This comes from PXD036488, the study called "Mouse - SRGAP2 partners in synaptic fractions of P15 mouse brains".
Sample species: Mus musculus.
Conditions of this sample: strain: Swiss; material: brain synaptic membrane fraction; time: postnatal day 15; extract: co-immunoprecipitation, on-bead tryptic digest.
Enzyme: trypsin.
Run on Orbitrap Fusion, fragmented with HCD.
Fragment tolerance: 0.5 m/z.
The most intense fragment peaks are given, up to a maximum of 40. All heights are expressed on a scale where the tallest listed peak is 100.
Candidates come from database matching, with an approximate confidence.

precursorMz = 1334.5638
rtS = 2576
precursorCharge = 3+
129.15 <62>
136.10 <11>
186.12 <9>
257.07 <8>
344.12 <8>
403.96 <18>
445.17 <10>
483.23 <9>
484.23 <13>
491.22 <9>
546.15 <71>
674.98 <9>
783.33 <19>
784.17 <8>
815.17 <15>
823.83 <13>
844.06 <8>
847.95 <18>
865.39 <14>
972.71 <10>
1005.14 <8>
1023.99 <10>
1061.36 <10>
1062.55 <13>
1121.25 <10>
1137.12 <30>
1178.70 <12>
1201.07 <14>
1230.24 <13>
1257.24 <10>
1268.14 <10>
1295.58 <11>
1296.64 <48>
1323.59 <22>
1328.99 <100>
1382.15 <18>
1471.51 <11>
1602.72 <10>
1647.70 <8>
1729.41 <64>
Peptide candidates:
1) DSGGKTPGDFNYAYQKPENAAGSPDEEDYDYESQEK, probability 90%
Modifications: none; Formula: C171H241N43O69; Theoretical neutral mass: 4000.6671 Da; Bond coverage: 14 of 35; Observed mass: 4000.670 Da; Residues the ladder does not order: S2-K5, P7-D9, F10-Y12, A13-Y14, P17-E18, N19-S23, P24-D28, Y29-D30, Y31-E32, Q34-K36
Fragment matches:
mz,ion
546.15,b6
129.15,y1-H2O
1296.64,y35 3+
1137.12,y20 2+
783.33,y6
403.96,y3
1382.15,y24 2+
815.17,b9
1201.07,y21 2+
865.39,b16 2+
823.83,y13 2+
1178.70,b23 2+
136.10,Imm-Y
1471.51,b28 2+
445.17,b5
1061.36,y8
1023.99,y18 2+
491.22,y4
844.06,y22 3+
784.17,y6 M+1